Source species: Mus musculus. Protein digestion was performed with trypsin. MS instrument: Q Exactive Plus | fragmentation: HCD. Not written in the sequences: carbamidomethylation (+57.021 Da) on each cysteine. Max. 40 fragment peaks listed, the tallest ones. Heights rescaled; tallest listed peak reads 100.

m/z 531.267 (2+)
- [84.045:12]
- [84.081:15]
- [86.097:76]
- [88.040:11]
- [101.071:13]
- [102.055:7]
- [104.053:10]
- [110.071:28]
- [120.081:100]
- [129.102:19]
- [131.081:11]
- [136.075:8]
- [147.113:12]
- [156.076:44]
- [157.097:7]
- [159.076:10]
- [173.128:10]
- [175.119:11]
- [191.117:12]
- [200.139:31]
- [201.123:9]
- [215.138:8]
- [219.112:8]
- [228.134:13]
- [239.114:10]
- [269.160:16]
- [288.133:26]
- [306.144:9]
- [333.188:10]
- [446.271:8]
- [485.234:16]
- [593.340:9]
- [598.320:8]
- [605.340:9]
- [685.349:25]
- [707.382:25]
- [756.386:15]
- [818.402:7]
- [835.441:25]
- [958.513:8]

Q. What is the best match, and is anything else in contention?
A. GTFASLSELH, confident, 99%

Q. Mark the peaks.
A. {"imm(E-H2O)": 84.045, "imm(L/I)": 86.097, "imm(E)": 102.055, "imm(H)": 110.071, "imm(F)": 120.081, "a(2)": 131.081, "y(1)": 156.076, "b(2)": 159.076, "int SL-CO": 173.128, "int FA-CO": 191.117, "int SL": 201.123, "int FA": 219.112, "y(2)": 269.160, "b(3)-H2O": 288.133, "b(3)": 306.144, "y(4)": 485.234, "y(5)": 598.320, "y(6)": 685.349, "y(7)": 756.386}

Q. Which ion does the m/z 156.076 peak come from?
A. m/z 156.076 is assigned as y(1), that is, the last residue (H), charge 1+.

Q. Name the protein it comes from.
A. Hemoglobin subunit beta-2 (Hbb-b2, P02089), residues 84 to 93 (other genes whose proteins hold it: 5).